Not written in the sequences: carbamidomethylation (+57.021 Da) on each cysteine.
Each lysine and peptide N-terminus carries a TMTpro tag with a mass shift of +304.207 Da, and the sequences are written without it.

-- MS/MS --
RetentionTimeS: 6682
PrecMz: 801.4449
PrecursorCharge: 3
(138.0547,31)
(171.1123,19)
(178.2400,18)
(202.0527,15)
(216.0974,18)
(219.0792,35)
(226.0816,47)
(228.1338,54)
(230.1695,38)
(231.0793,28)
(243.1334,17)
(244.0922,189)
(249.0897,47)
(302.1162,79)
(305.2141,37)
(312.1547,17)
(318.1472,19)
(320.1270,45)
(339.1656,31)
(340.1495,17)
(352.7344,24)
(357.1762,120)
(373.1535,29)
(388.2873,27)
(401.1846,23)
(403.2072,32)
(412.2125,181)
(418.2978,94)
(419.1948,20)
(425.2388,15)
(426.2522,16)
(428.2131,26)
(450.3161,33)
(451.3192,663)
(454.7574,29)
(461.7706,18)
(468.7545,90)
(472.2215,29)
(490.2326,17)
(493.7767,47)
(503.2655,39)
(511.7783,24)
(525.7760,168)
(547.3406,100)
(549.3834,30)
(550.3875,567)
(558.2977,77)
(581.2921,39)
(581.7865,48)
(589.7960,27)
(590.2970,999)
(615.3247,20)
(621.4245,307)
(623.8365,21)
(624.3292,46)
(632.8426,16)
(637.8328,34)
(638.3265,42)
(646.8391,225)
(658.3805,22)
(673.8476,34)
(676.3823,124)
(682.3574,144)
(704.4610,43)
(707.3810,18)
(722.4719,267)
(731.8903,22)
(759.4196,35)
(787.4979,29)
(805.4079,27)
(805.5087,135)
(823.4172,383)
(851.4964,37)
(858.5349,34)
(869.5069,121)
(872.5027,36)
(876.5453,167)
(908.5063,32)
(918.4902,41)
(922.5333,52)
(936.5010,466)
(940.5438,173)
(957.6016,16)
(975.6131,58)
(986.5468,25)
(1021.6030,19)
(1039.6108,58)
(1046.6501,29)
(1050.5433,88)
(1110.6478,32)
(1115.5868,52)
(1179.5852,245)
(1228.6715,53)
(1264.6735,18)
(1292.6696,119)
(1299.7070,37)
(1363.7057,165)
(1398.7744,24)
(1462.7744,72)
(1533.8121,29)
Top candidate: LEEM[Oxidation]INELAVAM[Oxidation]TAVK
Assignment confidence: 99%
Modified residues: oxidation on M4 and oxidation on M12
Formula: C92[13C]14H182N20[15N]4O33S2
Calculated mass: 2401.3094 Da
Intensity explained: 67%
From protein: Transmembrane emp24 domain-containing protein 2 (TMED2, Q15363)
Position in protein: 130-145
Organism: Homo sapiens
Explained peaks:
451.3192 → y1
550.3875 → y2
621.4245 → y3
722.4719 → y4
869.5069 → y5
940.5438 → y6
1039.6108 → y7
1110.6478 → y8
418.2978 → b1
547.3406 → b2
676.3823 → b3
823.4172 → b4
936.5010 → b5
1050.5433 → b6
1179.5852 → b7
1292.6696 → b8
1363.7057 → b9
1462.7744 → b10
1533.8121 → b11
704.4610 → y4-H2O
352.7344 → y4-H2O^2+
805.5087 → y5-CH4SO
851.4964 → y5-H2O
426.2522 → y5-H2O^2+
876.5453 → y6-CH4SO
922.5333 → y6-H2O
461.7706 → y6-H2O^2+
975.6131 → y7-CH4SO
1021.6030 → y7-H2O
1046.6501 → y8-CH4SO
759.4196 → b4-CH4SO
805.4079 → b4-H2O
872.5027 → b5-CH4SO
918.4902 → b5-H2O
986.5468 → b6-CH4SO
1115.5868 → b7-CH4SO
1228.6715 → b8-CH4SO
1299.7070 → b9-CH4SO
1398.7744 → b10-CH4SO
908.5063 → a5
1264.6735 → a8
171.1123 → int AV
216.0974 → int NE-CO
219.0792 → int AM[Oxidation]
226.0816 → int NE-H2O
228.1338 → int IN
231.0793 → int M[Oxidation]T-H2O
243.1334 → int EL
244.0922 → int NE
249.0897 → int M[Oxidation]T
302.1162 → int AM[Oxidation]T-H2O
318.1472 → int VAM[Oxidation]
320.1270 → int AM[Oxidation]T
339.1656 → int INE-H2O
357.1762 → int INE
419.1948 → int VAM[Oxidation]T
428.2131 → int NELA
305.2141 → intact tag

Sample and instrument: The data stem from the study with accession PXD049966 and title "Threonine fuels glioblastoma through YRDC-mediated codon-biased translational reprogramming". Organism of origin: Homo sapiens. Cell pellets lysed in NP-40 buffer with protease and phosphatase inhibitors; 50 µg protein trypsin-digested, TMTpro labelled, fractionated, and analysed on an Orbitrap Fusion Lumos with MS2 acquisition. Sample conditions: strain: GSC456; material: glioblastoma stem cells; health: glioblastoma; fraction: 04. Protein cleavage by trypsin. Peptides were fragmented with HCD and the spectra were recorded on Orbitrap Fusion Lumos.